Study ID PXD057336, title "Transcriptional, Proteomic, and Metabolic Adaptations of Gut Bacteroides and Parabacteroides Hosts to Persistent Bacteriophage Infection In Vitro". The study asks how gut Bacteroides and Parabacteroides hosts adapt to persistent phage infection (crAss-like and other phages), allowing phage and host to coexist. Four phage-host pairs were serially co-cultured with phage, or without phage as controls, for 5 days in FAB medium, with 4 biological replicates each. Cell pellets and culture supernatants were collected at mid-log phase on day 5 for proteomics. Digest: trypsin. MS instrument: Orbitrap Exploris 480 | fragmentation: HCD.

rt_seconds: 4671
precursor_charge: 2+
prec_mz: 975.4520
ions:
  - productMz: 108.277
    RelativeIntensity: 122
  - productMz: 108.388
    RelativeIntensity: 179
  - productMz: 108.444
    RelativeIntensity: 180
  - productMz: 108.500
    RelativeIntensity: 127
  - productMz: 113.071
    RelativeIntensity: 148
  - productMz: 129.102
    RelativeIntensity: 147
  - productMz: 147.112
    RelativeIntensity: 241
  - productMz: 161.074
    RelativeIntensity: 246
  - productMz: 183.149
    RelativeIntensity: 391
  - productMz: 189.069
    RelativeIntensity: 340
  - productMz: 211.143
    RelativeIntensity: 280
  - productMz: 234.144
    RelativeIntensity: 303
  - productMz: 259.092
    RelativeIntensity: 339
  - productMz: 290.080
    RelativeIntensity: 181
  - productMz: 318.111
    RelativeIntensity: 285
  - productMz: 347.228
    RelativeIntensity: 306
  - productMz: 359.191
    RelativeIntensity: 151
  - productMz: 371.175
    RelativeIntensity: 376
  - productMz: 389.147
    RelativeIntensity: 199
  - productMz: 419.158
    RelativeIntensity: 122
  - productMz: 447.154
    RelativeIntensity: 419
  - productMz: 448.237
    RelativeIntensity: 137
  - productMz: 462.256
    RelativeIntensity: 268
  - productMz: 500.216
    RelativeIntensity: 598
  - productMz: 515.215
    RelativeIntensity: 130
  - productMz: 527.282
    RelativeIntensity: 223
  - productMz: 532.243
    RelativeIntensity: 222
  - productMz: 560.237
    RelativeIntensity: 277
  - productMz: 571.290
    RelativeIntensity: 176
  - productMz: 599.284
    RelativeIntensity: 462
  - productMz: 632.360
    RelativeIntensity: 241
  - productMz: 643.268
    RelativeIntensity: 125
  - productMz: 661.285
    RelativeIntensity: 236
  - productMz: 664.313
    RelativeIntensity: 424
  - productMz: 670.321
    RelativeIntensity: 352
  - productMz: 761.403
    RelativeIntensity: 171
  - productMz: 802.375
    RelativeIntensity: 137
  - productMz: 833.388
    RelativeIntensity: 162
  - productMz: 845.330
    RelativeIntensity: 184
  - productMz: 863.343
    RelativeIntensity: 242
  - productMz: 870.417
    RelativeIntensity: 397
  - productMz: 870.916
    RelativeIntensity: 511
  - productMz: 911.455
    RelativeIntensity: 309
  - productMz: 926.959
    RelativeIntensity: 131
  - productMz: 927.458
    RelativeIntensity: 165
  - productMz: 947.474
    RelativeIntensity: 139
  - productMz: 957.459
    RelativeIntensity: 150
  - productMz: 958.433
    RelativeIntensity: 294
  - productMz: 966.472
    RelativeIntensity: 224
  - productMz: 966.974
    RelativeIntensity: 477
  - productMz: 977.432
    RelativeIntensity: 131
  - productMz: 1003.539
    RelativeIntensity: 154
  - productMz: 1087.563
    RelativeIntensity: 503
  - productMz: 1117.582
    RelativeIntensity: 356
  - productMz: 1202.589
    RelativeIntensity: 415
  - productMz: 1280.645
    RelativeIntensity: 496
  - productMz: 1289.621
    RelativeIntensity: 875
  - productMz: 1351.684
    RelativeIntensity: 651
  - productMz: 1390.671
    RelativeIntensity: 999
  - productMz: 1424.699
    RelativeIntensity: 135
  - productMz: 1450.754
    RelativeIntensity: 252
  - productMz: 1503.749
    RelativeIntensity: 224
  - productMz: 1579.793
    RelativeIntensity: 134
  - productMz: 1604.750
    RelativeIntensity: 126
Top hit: GMEELTSDIPNVSEEATK
How sure: almost certain
Chemical formula: C80H132N20O34S; Calculated monoisotopic mass: 1948.8936 Da; Bond coverage: 10 of 17; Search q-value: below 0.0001; Neutral mass: 1948.889 Da
Peaks accounted for: y1 at 147.112; y4 at 448.237; y6 at 664.313; y10 at 1087.563; y11 at 1202.589; y12 at 1289.621; y13 at 1390.671; y14 at 1503.749; b2 at 189.069; b3 at 318.111; b4 at 447.154; b5 at 560.237; b6 at 661.285; b8 at 863.343; y1-H2O at 129.102; y9-NH3 at 957.459; b6-H2O at 643.268; b8-H2O at 845.330; a2 at 161.074; a4 at 419.158; a5 at 532.243